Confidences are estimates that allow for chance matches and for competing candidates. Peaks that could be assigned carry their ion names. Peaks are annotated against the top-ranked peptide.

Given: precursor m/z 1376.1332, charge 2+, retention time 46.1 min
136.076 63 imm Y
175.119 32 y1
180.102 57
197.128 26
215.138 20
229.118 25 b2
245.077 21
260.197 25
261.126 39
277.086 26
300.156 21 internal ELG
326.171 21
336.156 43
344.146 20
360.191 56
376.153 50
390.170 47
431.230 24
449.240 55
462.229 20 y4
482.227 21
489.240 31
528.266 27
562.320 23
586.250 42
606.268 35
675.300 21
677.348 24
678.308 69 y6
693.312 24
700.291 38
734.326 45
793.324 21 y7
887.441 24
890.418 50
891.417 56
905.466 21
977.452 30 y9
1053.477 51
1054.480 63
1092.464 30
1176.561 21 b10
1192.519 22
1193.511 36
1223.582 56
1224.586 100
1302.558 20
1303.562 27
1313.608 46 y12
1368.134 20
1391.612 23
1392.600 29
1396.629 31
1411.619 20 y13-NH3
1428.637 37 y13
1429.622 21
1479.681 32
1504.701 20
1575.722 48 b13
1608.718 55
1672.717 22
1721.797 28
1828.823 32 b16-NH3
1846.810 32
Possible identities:
1. LDEEELGNYLFDHQAALDSEGTER: 0.90
PTMs: none | Precursor error: +7.7 ppm | Share of listed intensity explained: 22% | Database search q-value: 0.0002 | Neutral mass: 2750.252 Da | Order taken from the database: L1-D2, E3-L10, Q14-A15, A16-L17, S19-E20, G21-E23
Likely co-fragmented peptide: IM(ox)EVYLNSIEM(ox)GDGIYGVQAC(cam)AER (2+), giving b2 at 261.126, b3 at 390.170, b4 at 489.240, y5 at 606.268, y6 at 734.326, y8 at 890.418, y9 at 1053.477, y11 at 1223.582

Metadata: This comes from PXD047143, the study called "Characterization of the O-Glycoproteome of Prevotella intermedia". Origin (species): Prevotella intermedia ATCC 25611 = DSM 20706. Cells lysed and fractionated; SDS-PAGE into 12 gel segments, in-gel trypsin digestion; Dionex UHPLC with Orbitrap Fusion Lumos, FAIMS, HCD/CID/ETD/EThcD. Experimental condition: strain: ATCC 25611. The peptides come from proteins digested with trypsin. Instrument: Orbitrap Fusion Lumos.